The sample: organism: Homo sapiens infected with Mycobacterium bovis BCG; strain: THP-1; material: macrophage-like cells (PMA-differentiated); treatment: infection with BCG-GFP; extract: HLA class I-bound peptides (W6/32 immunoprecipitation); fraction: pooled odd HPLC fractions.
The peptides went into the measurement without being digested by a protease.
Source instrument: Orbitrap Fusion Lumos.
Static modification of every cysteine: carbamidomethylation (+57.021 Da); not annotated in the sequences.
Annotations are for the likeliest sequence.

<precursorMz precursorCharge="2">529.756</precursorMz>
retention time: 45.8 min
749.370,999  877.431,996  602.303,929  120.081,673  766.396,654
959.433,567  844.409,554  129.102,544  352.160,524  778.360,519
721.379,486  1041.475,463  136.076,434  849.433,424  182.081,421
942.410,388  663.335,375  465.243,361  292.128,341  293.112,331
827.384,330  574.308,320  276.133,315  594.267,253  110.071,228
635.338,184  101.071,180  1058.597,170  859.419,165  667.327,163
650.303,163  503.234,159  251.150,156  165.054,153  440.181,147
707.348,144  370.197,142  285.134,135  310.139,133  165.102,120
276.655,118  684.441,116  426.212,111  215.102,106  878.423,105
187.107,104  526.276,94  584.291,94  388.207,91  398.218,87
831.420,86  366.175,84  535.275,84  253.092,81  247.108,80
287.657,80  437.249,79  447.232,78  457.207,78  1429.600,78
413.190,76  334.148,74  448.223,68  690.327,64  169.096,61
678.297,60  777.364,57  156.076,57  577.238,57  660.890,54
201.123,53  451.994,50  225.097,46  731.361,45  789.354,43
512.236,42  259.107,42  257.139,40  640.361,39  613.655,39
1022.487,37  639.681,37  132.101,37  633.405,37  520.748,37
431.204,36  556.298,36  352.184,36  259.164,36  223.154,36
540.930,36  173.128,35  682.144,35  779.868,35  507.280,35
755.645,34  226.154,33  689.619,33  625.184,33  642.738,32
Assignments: 101.071 immonium Q, 110.071 immonium H, 120.081 immonium F, 136.076 immonium Y, 182.081 y1, 187.107 a2, 215.102 b2, 223.154 int. HI-CO, 225.097 int. DH-CO, 251.150 int. HI, 253.092 int. DH, 257.139 int. HF-CO, 276.133 int. FQ, 285.134 int. HF, 292.128 y2-H2O, 293.112 y2-NH3, 310.139 y2, 334.148 b3-H2O, 352.160 b3, 366.175 int. DHI, 388.207 int. HIH, 398.218 int. IHF, 413.190 int. HFQ, 437.249 a4, 440.181 y3-NH3, 447.232 b4-H2O, 457.207 y3, 465.243 b4, 503.234 int. DHIH, 520.748 precursor-H2O 2+, 526.276 int. IHFQ, 535.275 int. HIHF, 574.308 a5, 577.238 y4-NH3, 584.291 b5-H2O, 594.267 y4, 602.303 b5, 690.327 y5-NH3, 707.348 y5, 721.379 a6, 731.361 b6-H2O, 749.370 b6, 827.384 y6-NH3, 844.409 y6, 849.433 a7, 859.419 b7-H2O, 877.431 b7, 942.410 y7-NH3, 959.433 y7
Possible identities:
* VDHIHFQY (prob. 0.99)
PTMs: none
Chemical formula: C50H67N13O13
Calculated monoisotopic mass: 1057.4981 Da
Explained intensity: 69%
Bonds covered: 7 of 7
Source protein: Dolichyl pyrophosphate Glc1Man9GlcNAc2 alpha-1,3-glucosyltransferase (ALG8, Q9BVK2)
Protein positions: 158-165
Order taken from the database: none